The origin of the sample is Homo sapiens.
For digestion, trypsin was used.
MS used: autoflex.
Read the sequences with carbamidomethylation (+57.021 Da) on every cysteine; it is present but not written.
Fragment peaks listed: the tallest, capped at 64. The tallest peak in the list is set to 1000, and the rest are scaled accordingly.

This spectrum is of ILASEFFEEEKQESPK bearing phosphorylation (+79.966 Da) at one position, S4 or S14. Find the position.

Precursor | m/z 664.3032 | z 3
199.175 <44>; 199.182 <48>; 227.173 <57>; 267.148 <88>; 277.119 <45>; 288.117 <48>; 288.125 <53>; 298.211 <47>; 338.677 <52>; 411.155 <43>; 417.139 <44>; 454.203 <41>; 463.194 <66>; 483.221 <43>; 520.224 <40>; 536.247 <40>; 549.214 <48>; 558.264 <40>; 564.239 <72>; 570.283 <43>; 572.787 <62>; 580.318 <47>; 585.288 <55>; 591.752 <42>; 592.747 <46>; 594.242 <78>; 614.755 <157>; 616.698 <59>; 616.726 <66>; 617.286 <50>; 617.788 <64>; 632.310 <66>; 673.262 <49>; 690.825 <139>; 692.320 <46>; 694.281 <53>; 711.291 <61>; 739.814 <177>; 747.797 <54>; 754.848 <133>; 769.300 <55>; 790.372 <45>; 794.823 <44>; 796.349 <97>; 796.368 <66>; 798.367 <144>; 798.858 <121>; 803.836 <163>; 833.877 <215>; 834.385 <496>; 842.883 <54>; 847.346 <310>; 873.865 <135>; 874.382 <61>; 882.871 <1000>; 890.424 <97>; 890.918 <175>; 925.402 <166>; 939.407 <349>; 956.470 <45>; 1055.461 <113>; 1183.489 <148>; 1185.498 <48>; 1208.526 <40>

Site = S14; peptide = ILASEFFEEEKQES[+79.9663]PK. For y12(2+) at 803.836, y7 at 925.402 and y9 at 1183.489, S14 gives a match and placement on S4 gives none.

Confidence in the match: 99%
Assignments: y6 at 796.368, y7 at 925.402, y9 at 1183.489, y12(2+) at 803.836, y13(2+) at 847.346, y14(2+) at 882.871, y15(2+) at 939.407, b2 at 227.173, b3 at 298.211, b14(2+) at 874.382, y5-98 at 570.283, y7-18(2+) at 454.203, y8-98 at 956.470, y12-98(2+) at 754.848, y12-18(2+) at 794.823, y13-98(2+) at 798.367, y14-98(2+) at 833.877, y14-18(2+) at 873.865, y15-98(2+) at 890.424, a2 at 199.182, int(EF) at 277.119, int(ASE) at 288.117, y15-98(2+) M+1 at 890.918